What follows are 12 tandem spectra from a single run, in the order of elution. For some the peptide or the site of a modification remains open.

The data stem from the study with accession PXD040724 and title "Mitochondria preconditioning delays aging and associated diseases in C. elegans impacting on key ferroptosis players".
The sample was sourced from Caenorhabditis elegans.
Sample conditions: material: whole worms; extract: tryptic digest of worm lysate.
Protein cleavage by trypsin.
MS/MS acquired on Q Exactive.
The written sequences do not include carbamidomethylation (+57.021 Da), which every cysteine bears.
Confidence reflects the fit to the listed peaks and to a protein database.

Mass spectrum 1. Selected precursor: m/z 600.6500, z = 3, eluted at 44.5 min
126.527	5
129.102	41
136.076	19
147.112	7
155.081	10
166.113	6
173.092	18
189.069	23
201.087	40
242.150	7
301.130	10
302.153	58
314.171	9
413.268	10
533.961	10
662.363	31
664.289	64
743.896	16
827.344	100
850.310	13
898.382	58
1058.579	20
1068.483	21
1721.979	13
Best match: AEIYHKGPIACGIAATK
Assignment confidence: 90%
Error: -6.6 ppm
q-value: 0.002
Neutral mass: 1798.928 Da
Fragment matches: 129.102 (y_1-18), 136.076 (Y immonium), 147.112 (y_1), 173.092 (a_2), 201.087 (b_2), 242.150 (int(GIA)), 314.171 (b_3), 533.961 (y_15^3+), 662.363 (y_13^2+), 743.896 (y_14^2+)

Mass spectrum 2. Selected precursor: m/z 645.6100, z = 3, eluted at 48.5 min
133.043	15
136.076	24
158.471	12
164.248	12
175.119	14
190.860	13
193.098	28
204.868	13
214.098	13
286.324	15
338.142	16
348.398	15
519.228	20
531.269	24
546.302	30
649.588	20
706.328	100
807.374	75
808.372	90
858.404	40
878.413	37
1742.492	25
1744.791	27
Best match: NLHGDCLSCATCGNSLR
Assignment confidence: 90%
Error: -5.7 ppm
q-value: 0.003
Neutral mass: 1933.808 Da
Fragment matches: 133.043 (C(cam) immonium), 175.119 (y_1), 519.228 (b_5-18), 546.302 (y_5), 706.328 (y_6), 807.374 (y_7), 878.413 (y_8)

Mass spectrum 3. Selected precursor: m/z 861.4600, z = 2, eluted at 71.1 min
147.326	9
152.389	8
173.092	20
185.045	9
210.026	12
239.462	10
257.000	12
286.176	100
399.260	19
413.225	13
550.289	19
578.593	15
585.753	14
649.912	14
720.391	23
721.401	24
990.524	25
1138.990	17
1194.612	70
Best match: none found
Neutral mass: 1720.905 Da

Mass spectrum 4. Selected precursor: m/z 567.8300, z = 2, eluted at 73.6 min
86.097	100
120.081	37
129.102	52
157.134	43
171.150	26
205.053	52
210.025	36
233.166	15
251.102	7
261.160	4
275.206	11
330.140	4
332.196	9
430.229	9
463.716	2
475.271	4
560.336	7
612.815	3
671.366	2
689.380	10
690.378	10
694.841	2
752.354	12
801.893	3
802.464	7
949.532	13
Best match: AIFLEGLDKK with an M+1 precursor
Assignment confidence: 85%
Other possibilities: anything else 15%
Neutral mass: 1133.645 Da (M+1 peak)
Fragment matches: 86.097 (L/I immonium), 120.081 (F immonium), 129.102 (y_1-18), 157.134 (a_2), 233.166 (int(IF-28)), 261.160 (int(IF)), 275.206 (y_2), 332.196 (b_3), 475.271 (y_8^2+), 560.336 (y_5), 671.366 (y_6-18), 689.380 (y_6), 690.378 (y_6 isotope), 802.464 (y_7), 949.532 (y_8)

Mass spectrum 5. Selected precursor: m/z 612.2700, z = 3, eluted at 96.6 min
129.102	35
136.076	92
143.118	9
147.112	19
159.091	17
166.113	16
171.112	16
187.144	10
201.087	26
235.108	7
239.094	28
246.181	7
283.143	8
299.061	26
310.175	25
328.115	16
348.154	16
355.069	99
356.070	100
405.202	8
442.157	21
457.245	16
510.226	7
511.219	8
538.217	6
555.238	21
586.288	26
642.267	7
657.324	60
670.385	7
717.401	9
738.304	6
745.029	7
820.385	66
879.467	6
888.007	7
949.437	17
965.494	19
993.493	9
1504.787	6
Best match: not identified
Neutral mass: 1833.788 Da

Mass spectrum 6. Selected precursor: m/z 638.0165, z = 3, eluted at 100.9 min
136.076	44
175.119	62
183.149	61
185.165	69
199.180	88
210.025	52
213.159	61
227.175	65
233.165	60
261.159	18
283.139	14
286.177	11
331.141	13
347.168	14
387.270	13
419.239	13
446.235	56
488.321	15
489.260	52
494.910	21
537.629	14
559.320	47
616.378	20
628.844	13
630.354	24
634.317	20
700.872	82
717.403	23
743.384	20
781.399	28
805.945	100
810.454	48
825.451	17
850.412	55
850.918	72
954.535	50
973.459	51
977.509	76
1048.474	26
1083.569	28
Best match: none found
Neutral mass: 1911.028 Da

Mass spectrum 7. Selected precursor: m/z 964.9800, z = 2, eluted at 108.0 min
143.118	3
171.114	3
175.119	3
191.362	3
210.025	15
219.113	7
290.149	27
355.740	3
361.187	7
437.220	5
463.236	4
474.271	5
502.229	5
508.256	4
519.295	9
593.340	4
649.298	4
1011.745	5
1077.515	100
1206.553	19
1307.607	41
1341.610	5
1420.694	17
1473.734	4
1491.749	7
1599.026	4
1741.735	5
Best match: FAAFALTEPTTGSDASSVR with an M+1 precursor
Assignment confidence: 90%
Neutral mass: 1927.945 Da (M+1 peak)
Fragment matches: 175.119 (y_1), 219.113 (b_2), 290.149 (b_3), 361.187 (int(AAFA)), 437.220 (b_4), 508.256 (b_5), 519.295 (y_5), 1077.515 (y_11), 1206.553 (y_12), 1307.607 (y_13), 1420.694 (y_14), 1473.734 (y_15-18), 1491.749 (y_15)

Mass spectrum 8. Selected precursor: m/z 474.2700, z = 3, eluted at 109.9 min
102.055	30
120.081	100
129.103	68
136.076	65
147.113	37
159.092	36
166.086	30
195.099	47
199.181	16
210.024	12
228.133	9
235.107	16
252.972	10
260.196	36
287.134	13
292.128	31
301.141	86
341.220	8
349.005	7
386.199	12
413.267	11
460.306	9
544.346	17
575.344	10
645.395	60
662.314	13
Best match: no confident match
Neutral mass: 1419.788 Da

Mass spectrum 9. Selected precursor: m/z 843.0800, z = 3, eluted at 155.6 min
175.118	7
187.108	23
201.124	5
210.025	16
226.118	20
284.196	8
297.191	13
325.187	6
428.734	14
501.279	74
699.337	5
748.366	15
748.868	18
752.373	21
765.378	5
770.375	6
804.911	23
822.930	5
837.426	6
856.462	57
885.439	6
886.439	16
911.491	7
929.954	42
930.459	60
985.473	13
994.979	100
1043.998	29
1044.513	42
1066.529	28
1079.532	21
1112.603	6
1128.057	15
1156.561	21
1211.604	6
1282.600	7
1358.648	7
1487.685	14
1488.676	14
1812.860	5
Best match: none found
Neutral mass: 2526.218 Da

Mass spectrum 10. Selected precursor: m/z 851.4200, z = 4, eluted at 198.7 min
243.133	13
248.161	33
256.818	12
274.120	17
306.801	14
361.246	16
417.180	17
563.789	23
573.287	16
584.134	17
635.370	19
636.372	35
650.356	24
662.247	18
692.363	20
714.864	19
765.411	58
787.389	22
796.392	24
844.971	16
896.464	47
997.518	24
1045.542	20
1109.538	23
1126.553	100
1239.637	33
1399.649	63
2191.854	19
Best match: no confident match
Neutral mass: 3401.651 Da

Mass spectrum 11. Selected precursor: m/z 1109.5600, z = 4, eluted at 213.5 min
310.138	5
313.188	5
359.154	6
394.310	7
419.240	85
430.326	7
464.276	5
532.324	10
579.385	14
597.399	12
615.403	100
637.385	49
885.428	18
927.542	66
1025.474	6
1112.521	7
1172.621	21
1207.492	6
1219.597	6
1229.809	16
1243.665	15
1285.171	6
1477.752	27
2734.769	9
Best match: no reliable match
Neutral mass: 4434.211 Da

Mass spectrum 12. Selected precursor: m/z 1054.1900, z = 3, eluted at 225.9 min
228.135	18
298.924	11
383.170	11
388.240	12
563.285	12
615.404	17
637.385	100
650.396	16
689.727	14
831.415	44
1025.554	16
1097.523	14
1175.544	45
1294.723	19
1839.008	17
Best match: NLAGEILQWVQNVTGQSFDTQGDADNLVK
Assignment confidence: 60%
Other possibilities: anything else 40%
Neutral mass: 3159.548 Da
Fragment matches: 228.135 (b_2), 831.415 (y_8), 1025.554 (b_9), 1175.544 (y_11)